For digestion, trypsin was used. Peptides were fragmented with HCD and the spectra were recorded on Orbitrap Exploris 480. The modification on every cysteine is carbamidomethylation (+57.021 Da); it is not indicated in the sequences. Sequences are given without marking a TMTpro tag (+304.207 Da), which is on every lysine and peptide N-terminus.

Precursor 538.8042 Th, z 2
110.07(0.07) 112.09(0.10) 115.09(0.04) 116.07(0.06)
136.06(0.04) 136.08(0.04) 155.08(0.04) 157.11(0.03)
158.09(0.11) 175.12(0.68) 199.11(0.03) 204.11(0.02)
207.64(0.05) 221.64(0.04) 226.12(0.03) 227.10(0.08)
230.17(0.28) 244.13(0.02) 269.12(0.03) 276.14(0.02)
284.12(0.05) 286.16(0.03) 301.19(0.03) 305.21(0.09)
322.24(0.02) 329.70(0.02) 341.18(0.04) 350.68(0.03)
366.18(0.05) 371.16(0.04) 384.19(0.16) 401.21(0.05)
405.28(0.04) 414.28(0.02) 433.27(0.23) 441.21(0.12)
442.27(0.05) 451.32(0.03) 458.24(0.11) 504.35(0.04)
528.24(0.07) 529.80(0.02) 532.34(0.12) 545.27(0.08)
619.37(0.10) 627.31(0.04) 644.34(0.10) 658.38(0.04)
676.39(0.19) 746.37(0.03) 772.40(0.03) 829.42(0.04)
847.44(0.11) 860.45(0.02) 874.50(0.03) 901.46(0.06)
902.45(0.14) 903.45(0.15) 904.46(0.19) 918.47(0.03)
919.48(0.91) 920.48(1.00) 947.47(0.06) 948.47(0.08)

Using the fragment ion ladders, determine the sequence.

Precursor record: m/z 538.8042 | charge 2+ | neutral mass 1075.594 Da.

Take water plus a proton (19.018) as the start and read the y series from the C-terminus:
y1 175.12: +156.10 = R
y3 401.21: +226.09 = possibly E + P (order not shown)
y4 458.24: +57.03 = G
y5 545.27: +87.03 = S
y6 644.34: +99.07 = V
Delta (MH+ - last y): 432.26 = Q with the terminal +304.21

b ions read from the N-terminal end; the starting point is a proton (1.007):
b1 433.27: +432.26 = Q with the terminal +304.21
b2 532.34: +99.07 = V
b3 619.37: +87.03 = S
b4 676.39: +57.02 = G
Subtract the last b ion from the whole peptide (MH+, less water): 382.20 = a gap, left open

Result: QVSG[226.09]R, incomplete where a mass is shown.

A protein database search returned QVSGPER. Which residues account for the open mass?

The gap of 226.09 is PE, calculated 226.095.
The whole peptide comes to 1075.595 Da, against 1075.594 measured.

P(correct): 98%
Ion assignments: immonium R-NH3 = 112.09 | y1-H2O = 157.11 | y1-NH3 = 158.09 | y1 = 175.12 | internal VSG-H2O = 226.12 | internal VSG = 244.13 | internal GPE = 284.12 | cleaved tag = 305.21 | internal VSGP = 341.18 | internal SGPE = 371.16 | y3-NH3 = 384.19 | y3 = 401.21 | a1 = 405.28 | b1 = 433.27 | y4-NH3 = 441.21 | y4 = 458.24 | a2 = 504.35 | y5-NH3 = 528.24 | precursor-H2O²⁺ = 529.80 | b2 = 532.34 | y5 = 545.27 | b3 = 619.37 | y6-NH3 = 627.31 | y6 = 644.34 | b4-H2O = 658.38 | b4 = 676.39